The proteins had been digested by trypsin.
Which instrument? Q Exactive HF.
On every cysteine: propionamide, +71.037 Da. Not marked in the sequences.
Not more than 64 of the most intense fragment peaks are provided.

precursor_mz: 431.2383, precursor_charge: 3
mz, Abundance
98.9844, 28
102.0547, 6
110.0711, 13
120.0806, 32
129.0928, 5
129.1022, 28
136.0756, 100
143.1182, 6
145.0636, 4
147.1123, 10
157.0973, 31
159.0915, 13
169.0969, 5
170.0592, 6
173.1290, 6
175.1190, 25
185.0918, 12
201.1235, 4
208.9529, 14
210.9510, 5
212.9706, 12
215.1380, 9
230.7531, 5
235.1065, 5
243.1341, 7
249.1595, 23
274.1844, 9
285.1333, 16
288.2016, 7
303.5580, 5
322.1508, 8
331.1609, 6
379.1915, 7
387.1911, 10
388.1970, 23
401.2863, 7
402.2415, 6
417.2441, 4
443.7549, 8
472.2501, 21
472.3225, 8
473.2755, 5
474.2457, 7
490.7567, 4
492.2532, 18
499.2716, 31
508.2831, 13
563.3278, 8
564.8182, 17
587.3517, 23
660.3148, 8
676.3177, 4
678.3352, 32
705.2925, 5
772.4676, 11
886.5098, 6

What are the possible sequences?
{"YLENGKDALLR": 0.99}

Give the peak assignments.
102.0547 [Imm-E] | 136.0756 [Imm-Y] | 175.1190 [y1] | 249.1595 [a2] | 288.2016 [y2] | 401.2863 [y3] | 443.7549 [y8++] | 472.3225 [y4] | 499.2716 [y9-H2O++] | 508.2831 [y9++] | 564.8182 [y10++] | 587.3517 [y5] | 772.4676 [y7] | 886.5098 [y8]

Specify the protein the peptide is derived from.
MHC class I antigen (4221.1, O77973), residues 195 to 205 (not unique: other genes encoding it, 43).